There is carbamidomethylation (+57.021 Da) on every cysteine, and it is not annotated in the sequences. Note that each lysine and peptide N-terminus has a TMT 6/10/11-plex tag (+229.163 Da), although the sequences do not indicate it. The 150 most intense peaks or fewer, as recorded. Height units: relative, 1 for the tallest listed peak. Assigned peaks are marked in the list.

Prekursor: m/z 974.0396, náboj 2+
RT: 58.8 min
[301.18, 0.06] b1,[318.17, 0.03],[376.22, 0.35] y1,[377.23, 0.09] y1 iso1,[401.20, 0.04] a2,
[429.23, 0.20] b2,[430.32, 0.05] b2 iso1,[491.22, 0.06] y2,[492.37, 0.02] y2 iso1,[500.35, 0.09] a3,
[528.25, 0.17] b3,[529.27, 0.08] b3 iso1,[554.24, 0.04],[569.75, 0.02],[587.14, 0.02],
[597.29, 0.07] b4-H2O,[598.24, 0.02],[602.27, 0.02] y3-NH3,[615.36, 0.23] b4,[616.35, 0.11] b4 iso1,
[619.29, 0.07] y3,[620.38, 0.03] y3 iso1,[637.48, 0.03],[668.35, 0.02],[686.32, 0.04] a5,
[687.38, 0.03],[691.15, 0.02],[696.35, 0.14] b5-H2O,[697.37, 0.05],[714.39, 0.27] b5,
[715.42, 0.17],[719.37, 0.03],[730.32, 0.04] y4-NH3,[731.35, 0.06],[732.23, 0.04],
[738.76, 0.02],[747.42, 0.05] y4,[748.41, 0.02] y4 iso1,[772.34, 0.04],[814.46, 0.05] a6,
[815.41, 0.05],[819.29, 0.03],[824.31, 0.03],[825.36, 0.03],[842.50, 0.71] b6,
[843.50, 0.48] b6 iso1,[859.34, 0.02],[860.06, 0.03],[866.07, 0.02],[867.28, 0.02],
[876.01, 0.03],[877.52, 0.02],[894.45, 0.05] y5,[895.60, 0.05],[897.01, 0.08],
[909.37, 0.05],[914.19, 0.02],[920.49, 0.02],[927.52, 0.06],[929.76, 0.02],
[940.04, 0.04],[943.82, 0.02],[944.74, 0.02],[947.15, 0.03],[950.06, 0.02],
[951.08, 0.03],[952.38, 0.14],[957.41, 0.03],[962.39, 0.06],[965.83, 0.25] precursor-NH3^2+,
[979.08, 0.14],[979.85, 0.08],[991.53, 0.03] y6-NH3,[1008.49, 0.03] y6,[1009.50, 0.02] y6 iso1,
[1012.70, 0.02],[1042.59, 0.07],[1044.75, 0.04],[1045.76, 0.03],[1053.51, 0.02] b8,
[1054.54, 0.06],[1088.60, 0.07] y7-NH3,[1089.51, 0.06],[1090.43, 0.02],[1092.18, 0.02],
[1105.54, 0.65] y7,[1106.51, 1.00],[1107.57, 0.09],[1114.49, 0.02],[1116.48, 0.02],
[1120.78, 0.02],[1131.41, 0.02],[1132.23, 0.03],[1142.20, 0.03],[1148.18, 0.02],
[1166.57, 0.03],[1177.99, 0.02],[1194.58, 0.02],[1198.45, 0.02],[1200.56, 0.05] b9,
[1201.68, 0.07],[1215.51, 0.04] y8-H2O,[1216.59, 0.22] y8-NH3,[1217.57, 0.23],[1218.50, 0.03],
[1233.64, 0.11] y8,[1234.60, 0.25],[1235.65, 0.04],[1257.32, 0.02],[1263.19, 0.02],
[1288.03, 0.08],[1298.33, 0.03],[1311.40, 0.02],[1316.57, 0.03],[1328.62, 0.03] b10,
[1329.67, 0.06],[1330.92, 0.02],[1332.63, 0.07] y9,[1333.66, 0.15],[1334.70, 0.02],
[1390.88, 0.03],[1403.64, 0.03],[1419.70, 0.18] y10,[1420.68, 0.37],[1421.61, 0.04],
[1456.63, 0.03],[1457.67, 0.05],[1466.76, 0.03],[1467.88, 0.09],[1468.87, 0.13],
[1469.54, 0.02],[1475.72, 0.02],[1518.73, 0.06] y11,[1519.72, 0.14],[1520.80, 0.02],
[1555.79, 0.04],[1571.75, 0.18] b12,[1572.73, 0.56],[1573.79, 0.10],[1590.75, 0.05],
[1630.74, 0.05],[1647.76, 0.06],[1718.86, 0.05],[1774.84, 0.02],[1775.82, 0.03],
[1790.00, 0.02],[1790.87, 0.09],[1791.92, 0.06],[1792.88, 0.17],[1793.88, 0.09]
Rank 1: AQVSVQPNFQQDK [0.99]
Formula: C80[13C]8H141N21[15N]2O26
Theoretical neutral mass: 1946.0627 Da
Intensity explained: 45%
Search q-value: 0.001
Species: Homo sapiens
Measured neutral mass: 1946.065 Da

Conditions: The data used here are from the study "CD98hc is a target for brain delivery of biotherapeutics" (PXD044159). Taxon: Homo sapiens. The sample was digested using trypsin. Run on Orbitrap Fusion, fragmented with CID. MS2 resolution: low (0.5 m/z tolerance).